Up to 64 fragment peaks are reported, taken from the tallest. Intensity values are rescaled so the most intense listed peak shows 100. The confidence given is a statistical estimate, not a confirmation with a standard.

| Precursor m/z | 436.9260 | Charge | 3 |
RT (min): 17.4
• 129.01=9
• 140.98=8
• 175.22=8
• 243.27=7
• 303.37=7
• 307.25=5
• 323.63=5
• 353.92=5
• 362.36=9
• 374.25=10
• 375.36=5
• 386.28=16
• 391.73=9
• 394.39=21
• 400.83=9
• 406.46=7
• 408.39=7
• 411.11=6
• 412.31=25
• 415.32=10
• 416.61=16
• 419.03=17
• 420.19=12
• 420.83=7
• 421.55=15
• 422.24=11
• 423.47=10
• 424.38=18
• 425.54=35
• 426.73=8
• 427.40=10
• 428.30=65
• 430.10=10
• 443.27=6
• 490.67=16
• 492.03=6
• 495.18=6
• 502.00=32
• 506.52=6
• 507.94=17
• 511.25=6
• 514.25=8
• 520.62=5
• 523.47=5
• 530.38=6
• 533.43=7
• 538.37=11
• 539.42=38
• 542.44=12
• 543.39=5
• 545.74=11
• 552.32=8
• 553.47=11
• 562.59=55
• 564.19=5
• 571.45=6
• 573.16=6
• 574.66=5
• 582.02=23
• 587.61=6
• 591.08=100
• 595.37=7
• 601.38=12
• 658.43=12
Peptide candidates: {"KPAGPSISK(+57.02)PAAK": "40%", "K(+57.02)PAGPSISKPAAK": "15%", "KPAGPSISKPAAK(+57.02)": "5%"}
Peak labels for the first candidate:
y5+	571.45
y6+	658.43
y8++	430.10
y11++	542.44
y12++	591.08
b6+	538.37
y5-H2O+	553.47
b10-H2O++	502.00
y4+ or y7++	386.28
b12++ or y12-H2O++	582.02

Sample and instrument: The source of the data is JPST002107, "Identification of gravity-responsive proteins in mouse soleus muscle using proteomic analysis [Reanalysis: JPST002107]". Sampled organism(s): Mus musculus. Sample conditions: strain: C57BL/6J; material: soleus muscle; treatment: hypergravity. Protease: trypsin. Data were collected on LTQ Orbitrap Elite. Fragments were measured at unit resolution, so match them within 0.5 m/z.